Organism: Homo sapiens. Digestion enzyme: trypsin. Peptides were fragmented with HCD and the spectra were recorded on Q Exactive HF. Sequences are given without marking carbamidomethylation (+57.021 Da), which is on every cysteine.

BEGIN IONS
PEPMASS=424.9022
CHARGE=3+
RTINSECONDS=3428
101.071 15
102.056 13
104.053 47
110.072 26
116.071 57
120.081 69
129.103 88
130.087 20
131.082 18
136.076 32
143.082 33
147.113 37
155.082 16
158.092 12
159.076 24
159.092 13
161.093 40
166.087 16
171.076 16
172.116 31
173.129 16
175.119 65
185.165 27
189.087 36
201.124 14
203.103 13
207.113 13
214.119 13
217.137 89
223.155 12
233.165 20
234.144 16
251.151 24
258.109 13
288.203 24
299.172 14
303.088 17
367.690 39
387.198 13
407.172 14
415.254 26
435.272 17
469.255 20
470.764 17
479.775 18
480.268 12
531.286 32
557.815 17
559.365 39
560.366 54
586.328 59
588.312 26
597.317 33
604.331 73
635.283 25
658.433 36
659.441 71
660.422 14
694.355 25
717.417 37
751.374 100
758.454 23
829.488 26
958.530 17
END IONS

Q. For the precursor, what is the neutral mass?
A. The neutral mass is 1271.685 Da, from (m/z − 1.00728) × 3.

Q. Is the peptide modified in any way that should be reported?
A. No reportable modification.

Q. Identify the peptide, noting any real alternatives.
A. TGGVEAVKNELR - near certain, 99%

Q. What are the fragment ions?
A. 102.06: immonium E, 131.08: a2, 158.09: y1-NH3, 159.08: b2, 175.12: y1, 288.20: y2, 415.25: y7++, 470.76: y8-H2O++, 479.78: y8++, 531.29: y4, 557.82: y10++, 586.33: y11++, 758.45: y6, 829.49: y7, 958.53: y8

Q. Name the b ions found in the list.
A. b2.